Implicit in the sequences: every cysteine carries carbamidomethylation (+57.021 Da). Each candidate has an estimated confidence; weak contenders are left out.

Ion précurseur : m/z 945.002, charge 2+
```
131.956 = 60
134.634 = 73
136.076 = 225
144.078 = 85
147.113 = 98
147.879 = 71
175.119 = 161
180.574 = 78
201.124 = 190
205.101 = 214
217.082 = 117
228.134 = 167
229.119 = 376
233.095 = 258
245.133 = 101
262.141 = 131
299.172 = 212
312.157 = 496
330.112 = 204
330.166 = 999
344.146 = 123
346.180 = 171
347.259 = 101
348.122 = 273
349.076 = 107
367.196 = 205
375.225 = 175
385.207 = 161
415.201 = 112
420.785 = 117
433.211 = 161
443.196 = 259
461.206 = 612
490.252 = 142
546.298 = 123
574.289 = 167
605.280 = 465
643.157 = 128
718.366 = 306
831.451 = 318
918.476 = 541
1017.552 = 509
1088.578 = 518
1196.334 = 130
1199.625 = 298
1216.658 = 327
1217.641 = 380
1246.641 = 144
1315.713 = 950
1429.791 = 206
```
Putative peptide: IDTMIVQAVSLLDDLDK (prob. 99%)
PTMs: none
Chemical formula: C82H141N19O29S
Backbone bonds with an ion: 15 of 16
Measured neutral mass: 1887.989 Da
Order not shown by the fragments: I1-D2
Labelled peaks: [(147.11, "y1"), (201.12, "a2"), (205.10, "internal-TM-CO"), (217.08, "internal-DT"), (228.13, "internal-VQ"), (229.12, "b2"), (233.10, "internal-TM"), (245.13, "internal-MI"), (262.14, "y2"), (299.17, "internal-VQA"), (312.16, "b3-H2O"), (330.11, "internal-DTM-H2O"), (330.17, "b3"), (344.15, "internal-LDD"), (346.18, "internal-TMI"), (348.12, "internal-DTM"), (375.23, "y3"), (433.21, "a4"), (443.20, "b4-H2O"), (461.21, "b4"), (490.25, "y4"), (546.30, "a5"), (574.29, "b5"), (605.28, "y5"), (718.37, "y6"), (831.45, "y7"), (918.48, "y8"), (1017.55, "y9"), (1088.58, "y10"), (1199.63, "y11-NH3"), (1216.66, "y11"), (1315.71, "y12")]

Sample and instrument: Enzymatic digestion was performed using trypsin. Ion dissociation was performed by HCD.